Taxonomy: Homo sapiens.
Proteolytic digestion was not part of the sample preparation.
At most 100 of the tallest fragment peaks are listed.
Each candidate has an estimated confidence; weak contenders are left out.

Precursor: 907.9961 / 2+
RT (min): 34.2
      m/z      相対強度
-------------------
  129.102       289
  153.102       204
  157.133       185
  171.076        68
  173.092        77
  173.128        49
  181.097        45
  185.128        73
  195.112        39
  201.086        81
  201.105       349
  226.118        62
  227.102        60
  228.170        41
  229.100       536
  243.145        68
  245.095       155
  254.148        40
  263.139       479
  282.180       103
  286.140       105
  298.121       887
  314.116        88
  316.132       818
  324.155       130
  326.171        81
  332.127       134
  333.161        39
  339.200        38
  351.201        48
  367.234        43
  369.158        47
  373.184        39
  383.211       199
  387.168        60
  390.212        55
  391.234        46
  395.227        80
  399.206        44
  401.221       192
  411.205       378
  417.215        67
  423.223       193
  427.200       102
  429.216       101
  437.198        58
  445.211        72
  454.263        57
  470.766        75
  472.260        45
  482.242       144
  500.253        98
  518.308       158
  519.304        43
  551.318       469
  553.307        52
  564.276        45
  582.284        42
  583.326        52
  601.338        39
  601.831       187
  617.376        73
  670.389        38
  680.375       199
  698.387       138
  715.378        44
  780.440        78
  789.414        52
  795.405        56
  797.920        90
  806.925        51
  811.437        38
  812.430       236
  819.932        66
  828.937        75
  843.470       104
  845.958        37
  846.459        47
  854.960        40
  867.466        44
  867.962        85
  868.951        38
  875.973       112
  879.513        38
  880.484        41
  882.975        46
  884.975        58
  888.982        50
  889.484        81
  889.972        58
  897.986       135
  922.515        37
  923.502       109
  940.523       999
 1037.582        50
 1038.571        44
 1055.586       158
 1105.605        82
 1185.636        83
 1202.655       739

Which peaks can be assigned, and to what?
y2 +PF at 263.139; y3 +K at 391.234; y6 +KFN at 780.440; y7 +V at 879.513; y9 +PE at 1105.605; y9²⁺ at 553.307; y10 +P at 1202.655; y10²⁺ at 601.831; b2 +AI at 185.128; b3 +P at 282.180; b5 +MS at 500.253; y10-NH3 at 1185.636; y14-H2O²⁺ at 806.925; b5-H2O at 482.242; a2 at 157.133; a5 at 472.260

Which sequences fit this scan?
AIPMSIPPEVKFNKPF - 99%

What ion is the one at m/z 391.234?
The ion y3 gives the peak at m/z 391.234; it corresponds to the last 3 residues (KPF), charge 1+.

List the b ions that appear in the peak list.
b2, b3 and b5.

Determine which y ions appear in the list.
y2, y3, y6, y7, y9 and y10.